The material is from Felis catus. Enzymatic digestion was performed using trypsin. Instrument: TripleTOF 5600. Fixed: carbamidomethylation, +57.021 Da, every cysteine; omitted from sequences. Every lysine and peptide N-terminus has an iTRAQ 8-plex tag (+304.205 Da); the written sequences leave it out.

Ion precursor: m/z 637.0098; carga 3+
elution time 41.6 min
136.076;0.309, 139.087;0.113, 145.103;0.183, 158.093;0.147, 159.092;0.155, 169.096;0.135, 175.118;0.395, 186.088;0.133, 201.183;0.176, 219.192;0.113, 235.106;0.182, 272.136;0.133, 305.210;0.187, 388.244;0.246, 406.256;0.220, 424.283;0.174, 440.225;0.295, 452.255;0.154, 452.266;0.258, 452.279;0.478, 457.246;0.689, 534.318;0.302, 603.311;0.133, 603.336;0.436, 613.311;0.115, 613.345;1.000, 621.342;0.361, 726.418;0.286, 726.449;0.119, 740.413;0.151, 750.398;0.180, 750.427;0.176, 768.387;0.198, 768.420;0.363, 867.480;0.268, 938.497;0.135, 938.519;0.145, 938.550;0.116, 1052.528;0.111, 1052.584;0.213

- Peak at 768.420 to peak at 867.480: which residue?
  With a residue mass of 99.068, valine (V) matches the gap of 99.060.

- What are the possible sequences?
  TQSFVANMLGVPANR
Probability: 99%

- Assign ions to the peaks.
  - y1-NH3+, 158.09
- int. PA, 169.10
- y1+, 175.12
- int. AN, 186.09
- int. SF, 235.11
- y2-NH3+, 272.14
- whole tag, 305.21
- b1+, 406.26
- y4-NH3+, 440.23
- y4+, 457.25
- b2+, 534.32
- b3-H2O+, 603.34
- y6+, 613.35
- b3+, 621.34
- y7+, 726.42
- b4-H2O+, 750.40
- b4+, 768.42
- b5+, 867.48
- b6+, 938.52
- b7+, 1052.58

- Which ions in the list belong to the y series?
  y1, y4, y6 and y7.

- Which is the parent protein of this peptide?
  Xanthine dehydrogenase/oxidase (XDH, Q9MYW6), residues 771 to 785.

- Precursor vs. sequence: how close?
  Using the theoretical m/z of 637.0138, one obtains an error of -6.2 ppm.

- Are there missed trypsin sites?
  There are none.